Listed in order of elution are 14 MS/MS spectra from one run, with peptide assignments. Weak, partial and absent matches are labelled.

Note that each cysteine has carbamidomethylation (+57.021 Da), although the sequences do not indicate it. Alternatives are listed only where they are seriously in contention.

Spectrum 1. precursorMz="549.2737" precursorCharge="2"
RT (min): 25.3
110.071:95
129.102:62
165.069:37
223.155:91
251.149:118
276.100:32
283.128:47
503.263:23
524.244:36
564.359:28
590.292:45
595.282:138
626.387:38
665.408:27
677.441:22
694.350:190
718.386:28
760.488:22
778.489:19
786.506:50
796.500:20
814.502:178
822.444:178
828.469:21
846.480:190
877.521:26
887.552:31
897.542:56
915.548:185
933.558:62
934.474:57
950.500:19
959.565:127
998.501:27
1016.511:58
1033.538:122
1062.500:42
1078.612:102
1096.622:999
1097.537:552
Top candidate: M(ox)QKVAGERY
Estimated confidence: probable
Competing matches: n/a
Formula: C46H76N14O15S
Matched intensity: 28%
Measured neutral mass: 1096.533 Da
Fragment ions:
  524.244 y4
  595.282 y5
  694.350 y6
  822.444 y7
  950.500 y8
  276.100 b2
  503.263 b4
  1097.537 precursor
Probable second peptide in the scan: HLKKHGLTY [z=2] - b2 251.149, y2 283.128, y5 590.292, y6 718.386, b7 814.502, y7 846.480, b8 915.548, y8 959.565

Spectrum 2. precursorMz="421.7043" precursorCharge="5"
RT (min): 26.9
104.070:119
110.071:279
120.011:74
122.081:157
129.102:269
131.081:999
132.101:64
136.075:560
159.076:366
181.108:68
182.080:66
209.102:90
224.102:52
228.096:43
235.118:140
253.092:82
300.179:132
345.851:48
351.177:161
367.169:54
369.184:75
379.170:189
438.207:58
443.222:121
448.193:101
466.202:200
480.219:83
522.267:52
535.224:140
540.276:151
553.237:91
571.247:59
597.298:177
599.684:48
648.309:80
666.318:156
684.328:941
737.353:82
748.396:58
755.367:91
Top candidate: none found
Measured neutral mass: 2103.485 Da

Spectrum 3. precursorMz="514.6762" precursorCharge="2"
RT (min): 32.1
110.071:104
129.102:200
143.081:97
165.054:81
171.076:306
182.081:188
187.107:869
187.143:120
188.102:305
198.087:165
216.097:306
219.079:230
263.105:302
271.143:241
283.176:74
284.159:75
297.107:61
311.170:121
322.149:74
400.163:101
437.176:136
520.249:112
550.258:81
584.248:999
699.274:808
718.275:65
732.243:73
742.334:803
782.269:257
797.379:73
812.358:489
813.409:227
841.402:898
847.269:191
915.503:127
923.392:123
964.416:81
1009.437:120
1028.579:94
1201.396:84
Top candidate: DMM(ox)GHGSDY
Estimated confidence: probable
Competing matches: n/a
Formula: C40H57N11O17S2
Matched intensity: 12%
Measured neutral mass: 1027.338 Da
Fragment ions:
  182.081 y1
  297.107 y2
  782.269 y7
  732.243 b7
  847.269 b8
  718.275 y7-CH4SO
  219.079 a2
  110.071 imm(H)

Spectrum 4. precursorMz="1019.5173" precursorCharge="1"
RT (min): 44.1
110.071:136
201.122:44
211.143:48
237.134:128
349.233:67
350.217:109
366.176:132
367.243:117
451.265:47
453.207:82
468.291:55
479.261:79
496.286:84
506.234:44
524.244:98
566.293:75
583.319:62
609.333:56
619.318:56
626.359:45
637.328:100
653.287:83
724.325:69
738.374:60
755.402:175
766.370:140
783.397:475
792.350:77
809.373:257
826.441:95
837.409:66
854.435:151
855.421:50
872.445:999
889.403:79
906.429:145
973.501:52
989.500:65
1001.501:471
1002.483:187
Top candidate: LPRESAEAF
Estimated confidence: confident
Competing matches: n/a
Formula: C45H70N12O15
Matched intensity: 55%
Measured neutral mass: 1018.510 Da
Fragment ions:
  809.373 y7
  906.429 y8
  211.143 b2
  367.243 b3
  496.286 b4
  583.319 b5
  783.397 b7
  854.435 b8
  792.350 y7-NH3
  889.403 y8-NH3
  479.261 b4-NH3
  566.293 b5-NH3
  637.328 b6-NH3
  766.370 b7-NH3
  837.409 b8-NH3
  468.291 a4
  755.402 a7
  826.441 a8
  1001.501 precursor-H2O
  1002.483 precursor-NH3

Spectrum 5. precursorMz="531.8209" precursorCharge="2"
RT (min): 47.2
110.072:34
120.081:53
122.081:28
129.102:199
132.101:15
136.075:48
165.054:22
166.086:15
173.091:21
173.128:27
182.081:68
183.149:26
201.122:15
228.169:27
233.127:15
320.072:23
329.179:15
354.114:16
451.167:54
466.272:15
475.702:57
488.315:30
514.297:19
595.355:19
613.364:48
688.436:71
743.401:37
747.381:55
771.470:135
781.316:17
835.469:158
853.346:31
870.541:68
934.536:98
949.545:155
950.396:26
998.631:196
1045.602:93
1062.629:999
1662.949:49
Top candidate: KVM(ox)SISIRL
Estimated confidence: probable
Competing matches: n/a
Formula: C46H87N13O13S
Matched intensity: 52%
Measured neutral mass: 1061.627 Da
Fragment ions:
  132.101 y1
  488.315 y4
  688.436 y6
  835.469 y7
  934.536 y8
  228.169 b2
  466.272 b8²⁺
  771.470 y7-CH4SO
  870.541 y8-CH4SO
  1062.629 precursor

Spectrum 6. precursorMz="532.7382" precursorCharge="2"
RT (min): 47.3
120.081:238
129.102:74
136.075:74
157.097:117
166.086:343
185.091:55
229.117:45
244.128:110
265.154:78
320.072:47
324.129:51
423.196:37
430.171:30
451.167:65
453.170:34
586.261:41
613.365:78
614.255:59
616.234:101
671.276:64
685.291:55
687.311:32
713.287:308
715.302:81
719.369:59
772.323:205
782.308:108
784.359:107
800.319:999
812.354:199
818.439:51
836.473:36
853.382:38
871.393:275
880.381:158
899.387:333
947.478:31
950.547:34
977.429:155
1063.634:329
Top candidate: SPYEHGEVF
Estimated confidence: confident
Competing matches: n/a
Formula: C49H65N11O16
Matched intensity: 71%
Measured neutral mass: 1063.462 Da
Fragment ions:
  166.086 y1
  265.154 y2
  880.381 y7
  977.429 y8
  185.091 b2
  614.255 b5
  671.276 b6
  800.319 b7
  899.387 b8
  782.308 b7-H2O
  157.097 a2
  586.261 a5
  772.323 a7
  871.393 a8
  229.117 int. EV
  324.129 int. EHG
  423.196 int. HGEV
  430.171 int. YEH
  453.170 int. EHGE
  713.287 int. PYEHGE
  120.081 imm(F)
  136.075 imm(Y)

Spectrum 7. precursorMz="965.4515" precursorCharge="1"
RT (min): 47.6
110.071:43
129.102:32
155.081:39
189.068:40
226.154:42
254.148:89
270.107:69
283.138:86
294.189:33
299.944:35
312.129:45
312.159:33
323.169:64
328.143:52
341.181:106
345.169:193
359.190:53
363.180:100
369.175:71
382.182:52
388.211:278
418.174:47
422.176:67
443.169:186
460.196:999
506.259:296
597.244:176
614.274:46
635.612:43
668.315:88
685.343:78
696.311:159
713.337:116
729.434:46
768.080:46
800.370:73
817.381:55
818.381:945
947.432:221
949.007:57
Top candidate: MGRDPGVSF
Estimated confidence: confident
Competing matches: n/a
Formula: C41H64N12O13S
Matched intensity: 57%
Measured neutral mass: 964.444 Da
Fragment ions:
  506.259 y5
  189.068 b2
  345.169 b3
  460.196 b4
  614.274 b6
  713.337 b7
  800.370 b8
  817.381 y8-NH3
  443.169 b4-NH3
  597.244 b6-NH3
  696.311 b7-NH3
  685.343 a7
  947.432 precursor-H2O
  155.081 int. PG
  254.148 int. PGV
  270.107 int. DPG
  341.181 int. PGVS
  369.175 int. DPGV

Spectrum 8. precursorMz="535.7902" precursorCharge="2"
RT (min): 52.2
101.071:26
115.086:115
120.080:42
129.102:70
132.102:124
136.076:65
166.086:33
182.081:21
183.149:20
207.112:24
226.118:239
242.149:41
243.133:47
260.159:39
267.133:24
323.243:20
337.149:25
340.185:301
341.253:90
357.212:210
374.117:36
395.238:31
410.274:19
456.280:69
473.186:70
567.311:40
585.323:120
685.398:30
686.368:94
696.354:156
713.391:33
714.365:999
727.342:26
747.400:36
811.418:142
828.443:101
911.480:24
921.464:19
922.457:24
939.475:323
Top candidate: KLVDEEPQL
Estimated confidence: probable
Competing matches: n/a
Formula: C47H79N11O17
Matched intensity: 82%
Measured neutral mass: 1069.566 Da
Fragment ions:
  132.102 y1
  260.159 y2
  357.212 y3
  341.253 b3
  456.280 b4
  585.323 b5
  714.365 b6
  811.418 b7
  939.475 b8
  242.149 y2-H2O
  243.133 y2-NH3
  340.185 y3-NH3
  323.243 b3-H2O
  567.311 b5-H2O
  696.354 b6-H2O
  921.464 b8-H2O
  922.457 b8-NH3
  686.368 a6
  911.480 a8
  226.118 int. PQ
  374.117 int. DEE
  473.186 int. VDEE
  101.071 imm(Q)

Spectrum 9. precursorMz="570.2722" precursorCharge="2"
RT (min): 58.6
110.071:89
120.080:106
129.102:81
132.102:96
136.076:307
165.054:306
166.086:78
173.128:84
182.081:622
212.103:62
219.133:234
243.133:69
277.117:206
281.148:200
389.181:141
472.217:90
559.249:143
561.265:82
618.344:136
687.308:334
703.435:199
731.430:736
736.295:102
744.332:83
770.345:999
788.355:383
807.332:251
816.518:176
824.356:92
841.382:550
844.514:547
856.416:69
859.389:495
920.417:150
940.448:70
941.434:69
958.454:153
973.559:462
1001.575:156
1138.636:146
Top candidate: SPNPYQTAVY
Estimated confidence: confident
Competing matches: n/a
Formula: C52H74N12O17
Matched intensity: 50%
Measured neutral mass: 1138.530 Da
Fragment ions:
  182.081 y1
  281.148 y2
  559.249 b5
  687.308 b6
  788.355 b7
  859.389 b8
  958.454 b9
  770.345 b7-H2O
  841.382 b8-H2O
  940.448 b9-H2O
  941.434 b9-NH3
  561.265 precursor-H2O²⁺
  212.103 int. PN
  389.181 int. PYQ
  472.217 int. PNPY
  136.076 imm(Y)

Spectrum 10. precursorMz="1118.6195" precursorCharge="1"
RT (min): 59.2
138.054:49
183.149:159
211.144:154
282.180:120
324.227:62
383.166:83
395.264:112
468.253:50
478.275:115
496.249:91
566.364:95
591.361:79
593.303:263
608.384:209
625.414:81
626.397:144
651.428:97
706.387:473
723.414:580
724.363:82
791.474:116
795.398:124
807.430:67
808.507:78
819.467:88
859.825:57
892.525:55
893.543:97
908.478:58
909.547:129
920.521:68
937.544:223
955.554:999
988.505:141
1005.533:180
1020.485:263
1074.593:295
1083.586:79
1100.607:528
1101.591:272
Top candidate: IPIAGRDITY
Estimated confidence: confident
Competing matches: n/a
Formula: C51H83N13O15
Matched intensity: 55%
Measured neutral mass: 1117.612 Da
Fragment ions:
  724.363 y6
  795.398 y7
  908.478 y8
  1005.533 y9
  211.144 b2
  324.227 b3
  395.264 b4
  608.384 b6
  723.414 b7
  937.544 b9
  988.505 y9-NH3
  591.361 b6-NH3
  706.387 b7-NH3
  819.467 b8-NH3
  920.521 b9-NH3
  183.149 a2
  909.547 a9
  1100.607 precursor-H2O
  1101.591 precursor-NH3
  282.180 int. PIA

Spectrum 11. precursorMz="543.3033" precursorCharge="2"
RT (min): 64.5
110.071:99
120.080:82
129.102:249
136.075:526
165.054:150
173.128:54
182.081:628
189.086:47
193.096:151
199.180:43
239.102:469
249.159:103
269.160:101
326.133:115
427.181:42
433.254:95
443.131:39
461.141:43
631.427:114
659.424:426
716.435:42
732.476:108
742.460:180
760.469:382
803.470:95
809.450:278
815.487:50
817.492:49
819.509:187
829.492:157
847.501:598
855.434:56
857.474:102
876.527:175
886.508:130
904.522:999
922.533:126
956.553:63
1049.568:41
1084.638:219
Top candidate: YLRLLTSGY
Estimated confidence: confident
Competing matches: n/a
Formula: C51H80N12O14
Matched intensity: 77%
Measured neutral mass: 1084.592 Da
Fragment ions:
  182.081 y1
  239.102 y2
  326.133 y3
  427.181 y4
  809.450 y7
  922.533 y8
  433.254 b3
  659.424 b5
  760.469 b6
  847.501 b7
  904.522 b8
  742.460 b6-H2O
  829.492 b7-H2O
  886.508 b8-H2O
  249.159 a2
  631.427 a5
  732.476 a6
  819.509 a7
  876.527 a8
  189.086 int. TS
  136.075 imm(Y)

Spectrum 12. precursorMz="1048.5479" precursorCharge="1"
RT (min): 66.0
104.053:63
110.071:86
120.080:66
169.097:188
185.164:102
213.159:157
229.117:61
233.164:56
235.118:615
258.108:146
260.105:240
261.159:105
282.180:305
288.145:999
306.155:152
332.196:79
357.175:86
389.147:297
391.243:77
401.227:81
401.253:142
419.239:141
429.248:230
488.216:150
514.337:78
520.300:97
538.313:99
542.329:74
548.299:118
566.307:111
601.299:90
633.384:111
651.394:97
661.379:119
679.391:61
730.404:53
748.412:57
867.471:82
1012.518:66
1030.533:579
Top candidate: HPALFLSTY
Estimated confidence: confident
Competing matches: n/a
Formula: C51H73N11O13
Matched intensity: 50%
Measured neutral mass: 1047.541 Da
Fragment ions:
  235.118 b2
  306.155 b3
  419.239 b4
  566.307 b5
  679.391 b6
  867.471 b8
  401.227 b4-H2O
  548.299 b5-H2O
  661.379 b6-H2O
  748.412 b7-H2O
  391.243 a4
  538.313 a5
  651.394 a6
  1030.533 precursor-H2O
  282.180 int. PAL
  332.196 int. ALF
  429.248 int. PALF
  542.329 int. PALFL
  110.071 imm(H)
  120.080 imm(F)

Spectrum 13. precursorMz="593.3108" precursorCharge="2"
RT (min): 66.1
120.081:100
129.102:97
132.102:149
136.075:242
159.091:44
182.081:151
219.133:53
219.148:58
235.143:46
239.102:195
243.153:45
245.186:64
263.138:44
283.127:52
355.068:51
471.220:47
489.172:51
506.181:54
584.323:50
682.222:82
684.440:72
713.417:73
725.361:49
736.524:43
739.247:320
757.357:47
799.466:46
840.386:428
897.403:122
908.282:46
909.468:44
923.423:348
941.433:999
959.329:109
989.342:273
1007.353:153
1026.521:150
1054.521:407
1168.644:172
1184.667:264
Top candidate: YLRYEDTLL
Estimated confidence: probable
Competing matches: n/a
Formula: C55H84N12O17
Matched intensity: 50%
Measured neutral mass: 1184.607 Da
Fragment ions:
  132.102 y1
  245.186 y2
  909.468 y7
  725.361 b5
  840.386 b6
  941.433 b7
  471.220 b7²⁺
  1054.521 b8
  923.423 b7-H2O
  1026.521 a8
  136.075 imm(Y)

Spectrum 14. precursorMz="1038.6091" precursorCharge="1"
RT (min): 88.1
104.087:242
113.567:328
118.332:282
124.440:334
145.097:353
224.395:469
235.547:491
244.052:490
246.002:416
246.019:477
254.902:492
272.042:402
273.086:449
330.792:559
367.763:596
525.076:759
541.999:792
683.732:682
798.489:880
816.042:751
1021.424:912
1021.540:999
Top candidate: (ac)-TPARVISPR
Estimated confidence: unlikely
Competing matches: n/a
Measured neutral mass: 1037.602 Da
Fragment ions:
  798.489 y7

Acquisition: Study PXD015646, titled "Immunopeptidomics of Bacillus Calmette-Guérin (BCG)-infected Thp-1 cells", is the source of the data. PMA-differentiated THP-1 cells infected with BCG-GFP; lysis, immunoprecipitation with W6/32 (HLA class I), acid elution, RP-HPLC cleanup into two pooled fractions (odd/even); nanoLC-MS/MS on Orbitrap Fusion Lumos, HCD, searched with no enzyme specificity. Recorded for this sample: organism: Homo sapiens infected with Mycobacterium bovis BCG; strain: THP-1; material: macrophage-like cells (PMA-differentiated); treatment: infection with BCG-GFP; extract: HLA class I-bound peptides (W6/32 immunoprecipitation); fraction: pooled odd HPLC fractions. Peptides analyzed as is, no protease digest. MS/MS acquired on Orbitrap Fusion Lumos.